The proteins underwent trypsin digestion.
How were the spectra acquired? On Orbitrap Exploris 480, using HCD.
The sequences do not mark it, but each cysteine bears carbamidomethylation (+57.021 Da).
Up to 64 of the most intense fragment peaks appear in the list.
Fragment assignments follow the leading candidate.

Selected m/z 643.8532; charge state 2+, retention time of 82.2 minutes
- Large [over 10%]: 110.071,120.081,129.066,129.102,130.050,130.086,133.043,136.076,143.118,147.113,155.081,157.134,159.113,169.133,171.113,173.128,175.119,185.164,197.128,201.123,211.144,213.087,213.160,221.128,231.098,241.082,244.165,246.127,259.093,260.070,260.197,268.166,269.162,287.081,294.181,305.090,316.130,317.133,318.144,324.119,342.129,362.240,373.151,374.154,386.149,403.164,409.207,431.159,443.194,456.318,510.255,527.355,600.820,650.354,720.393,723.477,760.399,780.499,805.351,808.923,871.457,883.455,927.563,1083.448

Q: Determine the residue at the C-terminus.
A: Residue: lysine (K).

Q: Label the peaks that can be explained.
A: 147.113: y1, 260.197: y2, 456.318: y4, 527.355: y5, 723.477: y7, 362.240: y7++, 780.499: y8, 927.563: y9, 259.093: b2, 129.102: y1-H2O, 130.086: y1-NH3, 241.082: b2-H2O, 342.129: b3-H2O, 231.098: a2, 268.166: internal-PVA, 120.081: F immonium

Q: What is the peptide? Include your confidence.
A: EETFGPVAPVIK [99%]

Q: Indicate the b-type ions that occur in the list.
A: b2.

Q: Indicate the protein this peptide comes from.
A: Succinate-semialdehyde dehydrogenase (ALDH5A1, A0AAA9TXM1), residues 428 to 439.

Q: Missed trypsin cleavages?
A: No site was missed.